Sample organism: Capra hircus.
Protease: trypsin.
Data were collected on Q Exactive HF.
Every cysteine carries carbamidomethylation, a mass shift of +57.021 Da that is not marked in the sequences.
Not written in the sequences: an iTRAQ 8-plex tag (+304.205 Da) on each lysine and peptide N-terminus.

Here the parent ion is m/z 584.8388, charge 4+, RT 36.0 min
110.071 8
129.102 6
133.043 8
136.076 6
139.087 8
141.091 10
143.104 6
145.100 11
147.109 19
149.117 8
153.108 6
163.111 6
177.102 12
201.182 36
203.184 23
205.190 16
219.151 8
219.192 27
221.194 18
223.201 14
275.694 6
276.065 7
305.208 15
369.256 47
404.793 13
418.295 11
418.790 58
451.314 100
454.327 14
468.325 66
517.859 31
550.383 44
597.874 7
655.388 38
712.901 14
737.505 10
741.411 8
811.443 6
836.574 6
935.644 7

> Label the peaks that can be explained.
133.043 [imm(C(cam))] | 275.694 [y2++] | 276.065 [int. CD] | 305.208 [tag ion] | 369.256 [b1++] | 418.790 [b2++] | 451.314 [y1+] | 468.325 [b3++] | 517.859 [b4++] | 550.383 [y2+] | 597.874 [b5++] | 655.388 [b6++] | 712.901 [b7++] | 737.505 [b1+] | 741.411 [b8++] | 811.443 [b10-H2O++] | 836.574 [b2+] | 935.644 [b3+]

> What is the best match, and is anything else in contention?
#1 KVVVCDN[Deamidated]GTGFVK | 99%